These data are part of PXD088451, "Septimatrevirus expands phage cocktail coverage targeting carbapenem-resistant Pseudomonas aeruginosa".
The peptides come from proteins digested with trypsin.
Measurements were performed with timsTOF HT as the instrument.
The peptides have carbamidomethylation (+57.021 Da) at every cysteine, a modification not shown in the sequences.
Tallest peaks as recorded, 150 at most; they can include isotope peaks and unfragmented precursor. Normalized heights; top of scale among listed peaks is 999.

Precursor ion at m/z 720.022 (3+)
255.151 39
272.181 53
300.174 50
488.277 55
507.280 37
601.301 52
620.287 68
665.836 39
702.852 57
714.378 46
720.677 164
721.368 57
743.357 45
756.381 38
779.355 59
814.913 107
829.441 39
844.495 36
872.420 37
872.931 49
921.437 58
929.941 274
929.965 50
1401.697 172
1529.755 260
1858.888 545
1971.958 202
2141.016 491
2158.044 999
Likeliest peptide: WLDDVQAAMDKFHIESPR
Assignment confidence: 99%
Formula: C96H144N26O29S
Calculated mass: 2157.0313 Da
Share of listed intensity explained: 69%
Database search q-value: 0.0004
Observed mass: 2157.044 Da
Residues the ladder does not order: A8-D10, K11-H13, I14-R18
Annotated peaks: 2158.044 prec, 1858.888 y16, 929.941 y16^2, 1529.755 y13, 1971.958 y17, 1401.697 y12, 814.913 y14^2, 779.355 b13^2, 921.437 y16-17^2, 300.174 b2, 665.836 y11^2, 756.381 y13-18^2, 507.280 y8^2, 872.420 y15^2